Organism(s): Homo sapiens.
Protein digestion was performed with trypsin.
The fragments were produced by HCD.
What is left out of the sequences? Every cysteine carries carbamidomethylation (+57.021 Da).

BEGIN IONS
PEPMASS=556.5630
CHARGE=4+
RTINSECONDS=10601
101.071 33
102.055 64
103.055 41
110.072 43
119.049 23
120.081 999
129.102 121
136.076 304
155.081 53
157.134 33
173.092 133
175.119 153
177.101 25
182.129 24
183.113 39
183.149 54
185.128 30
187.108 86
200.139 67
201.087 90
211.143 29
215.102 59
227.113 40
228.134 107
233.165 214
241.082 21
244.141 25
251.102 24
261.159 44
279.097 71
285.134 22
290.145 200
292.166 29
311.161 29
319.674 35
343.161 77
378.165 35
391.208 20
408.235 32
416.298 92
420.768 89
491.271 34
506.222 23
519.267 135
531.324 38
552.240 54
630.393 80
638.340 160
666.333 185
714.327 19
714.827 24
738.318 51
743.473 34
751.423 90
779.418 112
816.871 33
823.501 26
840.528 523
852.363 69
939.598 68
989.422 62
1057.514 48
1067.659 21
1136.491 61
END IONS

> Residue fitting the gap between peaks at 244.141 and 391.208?
Observed 147.067, residue mass 147.068, matched to phenylalanine (F).

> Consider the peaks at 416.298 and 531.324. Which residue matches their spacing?
The observed gap, 115.026, agrees with the residue mass of aspartate (D), 115.027.

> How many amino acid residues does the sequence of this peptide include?
It has 18 residues.

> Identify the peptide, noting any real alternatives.
SRFQFLYDVQVPIVDKIR
Est. probability: 99%

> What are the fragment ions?
imm Q: 101.071
imm F: 120.081
imm Y: 136.076
y1+: 175.119
PI-CO internal: 183.149
DV-CO internal: 187.108
y3-NH3++: 200.139
PI internal: 211.143
DV internal: 215.102
b2-NH3+: 227.113
VQ internal: 228.134
FL-CO internal: 233.165
b2+: 244.141
YD-CO internal: 251.102
FL internal: 261.159
YD internal: 279.097
DVQ internal: 343.161
YDV internal: 378.165
b3+: 391.208
y3+: 416.298
y7++: 420.768
a4+: 491.271
YDVQ internal: 506.222
b4+: 519.267
y4+: 531.324
y5+: 630.393
a5+: 638.340
b5+: 666.333
y6+: 743.473
a6+: 751.423
b6+: 779.418
y7-NH3+: 823.501
y7+: 840.528
y8+: 939.598
b8+: 1057.514
y9+: 1067.659

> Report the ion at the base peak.
The peak at m/z 120.081 is assigned to imm F, which represents the immonium ion of phenylalanine.

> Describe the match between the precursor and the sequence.
A theoretical m/z of 556.5626 puts the error at +0.8 ppm.

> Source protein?
Monofunctional C1-tetrahydrofolate synthase, mitochondrial (MTHFD1L, Q6UB35), residues 853 to 870.